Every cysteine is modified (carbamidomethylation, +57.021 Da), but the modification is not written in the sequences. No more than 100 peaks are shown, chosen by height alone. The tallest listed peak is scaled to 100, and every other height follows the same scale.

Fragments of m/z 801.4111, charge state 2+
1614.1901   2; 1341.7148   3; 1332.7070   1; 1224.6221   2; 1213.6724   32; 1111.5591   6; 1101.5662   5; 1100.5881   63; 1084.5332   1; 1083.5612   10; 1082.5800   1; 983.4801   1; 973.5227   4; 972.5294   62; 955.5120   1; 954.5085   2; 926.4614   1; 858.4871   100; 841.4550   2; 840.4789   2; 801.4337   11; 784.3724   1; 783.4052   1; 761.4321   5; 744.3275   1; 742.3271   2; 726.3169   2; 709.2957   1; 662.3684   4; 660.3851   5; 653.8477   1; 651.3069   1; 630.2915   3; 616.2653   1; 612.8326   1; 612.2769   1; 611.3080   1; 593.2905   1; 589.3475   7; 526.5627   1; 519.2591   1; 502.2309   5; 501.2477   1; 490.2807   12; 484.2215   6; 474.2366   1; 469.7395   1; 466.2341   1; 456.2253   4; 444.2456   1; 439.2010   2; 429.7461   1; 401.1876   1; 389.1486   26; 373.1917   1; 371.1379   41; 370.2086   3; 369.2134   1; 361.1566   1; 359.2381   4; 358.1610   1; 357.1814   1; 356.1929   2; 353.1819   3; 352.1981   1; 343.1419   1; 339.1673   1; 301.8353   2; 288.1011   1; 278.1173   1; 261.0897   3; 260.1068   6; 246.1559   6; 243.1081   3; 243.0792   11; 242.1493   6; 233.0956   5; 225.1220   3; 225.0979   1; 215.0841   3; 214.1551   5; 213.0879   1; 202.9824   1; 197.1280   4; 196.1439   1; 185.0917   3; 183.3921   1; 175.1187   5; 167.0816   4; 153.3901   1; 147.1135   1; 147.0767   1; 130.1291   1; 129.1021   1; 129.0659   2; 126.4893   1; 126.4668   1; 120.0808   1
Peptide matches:
1. EMQIQNPTAVMIAR (99%)
Elemental formula: C67H116N20O21S2
Calculated monoisotopic mass: 1600.8065 Da
Precursor mass error: +0.7 ppm
Explained intensity: 82%
Bond coverage: 12 of 13
Protein: T-complex protein 1 subunit zeta (SMACR_06051, A0A8S8ZLC5)
Protein positions: 66-79
Protein's organism: Sordaria macrospora
Residues whose order the peaks leave open: E1-M2
Annotated peaks: 858.4871 [y8], 1100.5881 [y10], 972.5294 [y9], 371.1379 [b3-18], 1213.6724 [y11], 389.1486 [b3], 490.2807 [y4], 243.0792 [b2-18], 1083.5612 [y10-17], 589.3475 [y5], 242.1493 [int(QI)], 260.1068 [int(MQ)], 484.2215 [b4-18], 246.1559 [y2], 502.2309 [b4], 233.0956 [a2], 175.1187 [y1], 660.3851 [y6], 761.4321 [y7], 214.1551 [int(QI-28)], 662.3684 [y12-18^2], 359.2381 [y3], 243.1081 [int(QN)], 630.2915 [b5], 261.0897 [b2], 370.2086 [int(QIQ)], 726.3169 [b6-18], 954.5085 [y9-18], 356.1929 [int(IQN)], 840.4789 [y8-18], 841.4550 [y8-17], 744.3275 [b6], 429.7461 [y8^2], 474.2366 [a4], 373.1917 [int(MQI)], 1082.5800 [y10-18], 361.1566 [a3], 501.2477 [int(MQIQ)], 612.2769 [b5-18], 369.2134 [int(PTAV)], 955.5120 [y9-18+i]

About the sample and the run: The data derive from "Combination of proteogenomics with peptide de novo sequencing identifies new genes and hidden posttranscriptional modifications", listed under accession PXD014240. The material is from Sordaria macrospora. Conditions of this sample: strain: R19027 (wild type); genotype: wild type; genome: PRJNA391581; material: mycelium; time: 7 days; medium: BMM liquid medium; method: trypsin digestion, pH 8. Enzyme: trypsin.